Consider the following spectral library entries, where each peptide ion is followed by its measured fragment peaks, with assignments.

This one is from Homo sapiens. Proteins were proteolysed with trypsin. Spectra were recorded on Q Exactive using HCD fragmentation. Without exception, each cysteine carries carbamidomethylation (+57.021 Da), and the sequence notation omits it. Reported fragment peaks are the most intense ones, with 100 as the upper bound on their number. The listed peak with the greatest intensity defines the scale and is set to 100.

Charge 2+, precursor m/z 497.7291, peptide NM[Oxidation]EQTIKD
101.0713 = 3 "immonium Q"
101.1075 = 2 "immonium K"
110.0714 = 10
112.0870 = 2
115.0866 = 2
129.1021 = 100
130.0860 = 3
134.0446 = 6 "y1"
139.0501 = 2
147.1124 = 4
153.0656 = 3
164.0343 = 2
170.0921 = 14
175.1187 = 9
181.0605 = 18
182.0691 = 3
198.0871 = 9 "b2-CH4SO"
208.9920 = 2
226.1186 = 3
230.1134 = 2
231.0984 = 2
240.0979 = 2
242.1860 = 6
245.0585 = 4 "b2-NH3"
245.1129 = 7 "y2-NH3"
251.0658 = 15
253.0932 = 2
258.1087 = 2
262.0854 = 18 "b2"
262.1395 = 45 "y2"
266.1245 = 2
277.0852 = 2
293.0768 = 4
303.2134 = 3
310.1031 = 3
323.1350 = 3
325.1867 = 2
327.1297 = 4 "b3-CH4SO"
341.1448 = 8 "int EQT-H2O"
357.0744 = 4
359.1554 = 5 "int EQT"
374.1016 = 2 "b3-NH3"
375.2230 = 7 "y3"
391.1276 = 6 "b3"
396.7157 = 2
399.7135 = 3
405.1440 = 2 "int M[Oxidation]EQ"
408.1544 = 2
408.7083 = 1
421.1351 = 2
426.2342 = 2
436.2156 = 2
438.1611 = 2
439.6973 = 4
448.7034 = 12
454.2299 = 4
455.2982 = 2
457.2156 = 4
465.2653 = 10
465.7296 = 3 "prec-CH4SO 2+"
466.2395 = 2
475.9348 = 11
476.2699 = 21 "y4"
476.6039 = 3
480.7019 = 2
504.1728 = 2
505.2355 = 4
519.1870 = 4 "b4"
519.2958 = 4
521.2015 = 2
522.1838 = 3
539.2104 = 2
568.1671 = 3
585.1971 = 3
586.1846 = 2
586.3188 = 5 "y5-H2O"
587.3027 = 9 "y5-NH3"
602.2218 = 7 "b5-H2O"
604.3290 = 15 "y5"
617.2562 = 2
620.2284 = 3 "b5"
626.3443 = 2
633.3310 = 1
634.2856 = 2
635.2689 = 2
651.3093 = 2
652.2924 = 2
655.3665 = 6
672.3311 = 2
673.3352 = 3
681.3093 = 2
690.2948 = 2
715.3616 = 7 "y6-H2O"
733.3708 = 15 "y6"
744.3703 = 2
792.4250 = 2
816.4086 = 2 "y7-CH4SO"
826.3912 = 4
880.4083 = 3 "y7"
890.3918 = 6
How sure: secure

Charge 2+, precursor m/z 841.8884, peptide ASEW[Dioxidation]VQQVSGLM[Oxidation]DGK
100.5174 = 4
102.0551 = 4 "immonium E"
110.0712 = 9
118.2470 = 4
120.0808 = 7
125.5536 = 4
129.0655 = 7
129.1020 = 26 "y1-H2O"
130.0855 = 5 "y1-NH3"
136.0751 = 5
147.1118 = 5 "y1"
159.0760 = 8 "b2"
174.0544 = 8
175.1185 = 8
186.1236 = 5 "y2-H2O"
199.1799 = 20
201.1231 = 6
202.0496 = 7
204.1339 = 23 "y2"
208.0070 = 17
215.1375 = 4
217.0816 = 7 "int SE"
227.1748 = 24
229.1176 = 15
231.0965 = 4
257.1240 = 5 "int QQ"
270.1077 = 18 "b3-H2O"
273.1231 = 5
281.0793 = 24
288.1184 = 5 "b3"
290.1494 = 7 "int W[Dioxidation]V-CO"
300.1546 = 5
303.8773 = 9
305.1431 = 7
318.1439 = 5 "int W[Dioxidation]V"
319.1607 = 18 "y3"
320.1236 = 5 "int EW[Dioxidation]-CO"
330.1060 = 6 "int EW[Dioxidation]-H2O"
333.4750 = 4
339.1650 = 4
348.1181 = 20 "int EW[Dioxidation]"
394.1644 = 6
402.1979 = 4 "y4-CH4SO"
413.1800 = 7
429.1766 = 6 "int EW[Dioxidation]V-H2O"
431.1915 = 18
435.1508 = 14 "int SEW[Dioxidation]"
446.2031 = 4 "int W[Dioxidation]VQ"
447.1874 = 7 "int EW[Dioxidation]V"
449.2001 = 6
466.1954 = 31 "y4"
480.8715 = 4
488.1767 = 5 "b4-H2O"
506.1866 = 41 "b4"
526.2679 = 5
534.2182 = 8 "int SEW[Dioxidation]V"
544.2758 = 5
572.2985 = 6 "y6-CH4SO"
577.2604 = 24 "a5"
579.2793 = 9 "y5"
587.2460 = 7 "b5-H2O"
602.3604 = 26
605.2558 = 18 "b5"
636.2991 = 30 "y6"
659.3358 = 39 "y7-CH4SO"
699.3527 = 5
705.8503 = 9
723.3315 = 100 "y7"
733.3115 = 7 "b6"
744.9909 = 4
758.4008 = 17 "y8-CH4SO"
767.0235 = 5
798.4127 = 4
813.4946 = 6
822.4006 = 52 "y8"
861.3657 = 6 "b7"
869.4323 = 20
886.4641 = 9 "y9-CH4SO"
906.3926 = 8
932.4479 = 6 "y9-H2O"
933.4344 = 23 "y9-NH3"
950.4625 = 32 "y9"
956.9240 = 7
960.4378 = 9 "b8"
992.4388 = 29
997.4963 = 20
1014.5184 = 21 "y10-CH4SO"
1048.9840 = 6
1061.4921 = 42 "y10-NH3"
1078.5164 = 48 "y10"
1092.4940 = 30
1106.5317 = 8
1113.5931 = 8 "y11-CH4SO"
1124.8362 = 5
1142.5627 = 5
1149.0314 = 27
1177.5815 = 8 "y11"
1206.5886 = 5
1395.6693 = 5
1410.7059 = 14
How sure: probable

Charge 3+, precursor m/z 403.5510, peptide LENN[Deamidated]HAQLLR
102.0551 = 22 "immonium E"
110.0714 = 31 "immonium H"
115.0866 = 17
120.0808 = 17
129.0658 = 5
129.1021 = 58
130.0862 = 15
131.0812 = 9
136.0755 = 28
141.0656 = 5
143.0812 = 12
143.1176 = 10
146.0596 = 10
147.1125 = 37
155.0812 = 6
156.0767 = 9
158.0921 = 10 "y1-NH3"
159.0760 = 10
159.1125 = 5
171.1127 = 5
173.0708 = 7
173.0917 = 9
173.1285 = 6
175.1188 = 75 "y1"
185.0920 = 5
185.1646 = 9
186.1318 = 5
197.1284 = 16
199.0709 = 6
199.1800 = 5
200.1388 = 9
201.0653 = 4
201.0870 = 4
201.1231 = 8
209.1031 = 5
213.0866 = 5
215.1388 = 50 "a2"
217.0816 = 6
218.1494 = 12
225.0978 = 8
225.1227 = 5 "b2-H2O"
226.0819 = 7
226.1179 = 9
229.1374 = 5
240.1341 = 5
242.1493 = 15
243.1336 = 10 "b2"
244.1284 = 8
258.1083 = 6
258.1446 = 7
260.1601 = 5
262.1393 = 46
271.1762 = 6 "y2-NH3"
288.2025 = 28 "y2"
289.1863 = 4
290.1893 = 6
303.8738 = 8
306.1592 = 10
333.1767 = 10
350.1090 = 6
367.1358 = 6 "int NN[Deamidated]H"
369.2237 = 52 "y6 2+"
375.1497 = 5
386.2230 = 20
401.2861 = 17 "y3"
405.2279 = 13
409.2182 = 5
417.7318 = 18
418.2277 = 10 "y7-NH3 2+"
426.7366 = 18 "y7 2+"
431.7303 = 5
450.1721 = 7
466.2407 = 6
474.7530 = 12
475.2462 = 11 "y8-NH3 2+"
478.1668 = 10
483.7593 = 11 "y8 2+"
503.2838 = 7
505.2536 = 5
512.3180 = 5 "y4-NH3"
529.3071 = 5
529.3454 = 37 "y4"
530.2710 = 10
530.7656 = 11
539.2751 = 23 "y9-H2O 2+"
539.3389 = 5
549.2045 = 6
563.2957 = 26
564.3104 = 15
593.3061 = 9
600.3814 = 100 "y5"
632.3357 = 6
635.2984 = 7
677.2643 = 4
677.3980 = 8
678.3434 = 4
737.4400 = 22 "y6"
746.4188 = 5
747.4213 = 6
852.4629 = 15 "y7"
How sure: secure